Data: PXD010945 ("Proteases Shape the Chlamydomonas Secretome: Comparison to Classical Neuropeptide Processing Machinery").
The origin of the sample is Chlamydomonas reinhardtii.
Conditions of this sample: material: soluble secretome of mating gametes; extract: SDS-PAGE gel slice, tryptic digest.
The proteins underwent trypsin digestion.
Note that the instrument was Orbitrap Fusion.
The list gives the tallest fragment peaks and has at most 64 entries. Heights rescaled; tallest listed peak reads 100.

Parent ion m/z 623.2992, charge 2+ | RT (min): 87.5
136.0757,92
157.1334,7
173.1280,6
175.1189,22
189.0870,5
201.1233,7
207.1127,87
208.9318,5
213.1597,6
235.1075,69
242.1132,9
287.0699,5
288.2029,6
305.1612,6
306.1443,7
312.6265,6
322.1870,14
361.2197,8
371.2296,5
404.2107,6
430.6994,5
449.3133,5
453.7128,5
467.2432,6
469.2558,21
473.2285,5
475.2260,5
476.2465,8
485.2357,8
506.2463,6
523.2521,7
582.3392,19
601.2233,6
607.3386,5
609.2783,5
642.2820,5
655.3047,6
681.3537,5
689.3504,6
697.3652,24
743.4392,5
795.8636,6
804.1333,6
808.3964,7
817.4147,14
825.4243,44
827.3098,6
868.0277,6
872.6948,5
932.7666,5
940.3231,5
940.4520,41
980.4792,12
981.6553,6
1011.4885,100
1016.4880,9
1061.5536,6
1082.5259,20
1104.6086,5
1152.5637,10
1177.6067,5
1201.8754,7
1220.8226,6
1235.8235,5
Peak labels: y1 (175.1189); y2 (322.1870); y3 (469.2558); y4 (582.3392); y5 (697.3652); y6 (825.4243); y7 (940.4520); y8 (1011.4885); y8²⁺ (506.2463); y9 (1082.5259); b2 (235.1075); b3 (306.1443); y2-NH3 (305.1612); y6-NH3 (808.3964); y6-H2O²⁺ (404.2107); a2 (207.1127); internal DLFF (523.2521); immonium Y (136.0757)
Interpretation: YAADQDLFFR
ID confidence: 0.99
PTMs: none | Monoisotopic mass: 1244.5826 Da | Matched intensity: 67% | Bonds covered: 9 of 9 | From protein: L-ascorbate peroxidase (CHLRE_06g285150v5, A0A2K3DPX4) | Position in protein: 310-319 | Organism: Chlamydomonas reinhardtii | Neutral mass: 1244.584 Da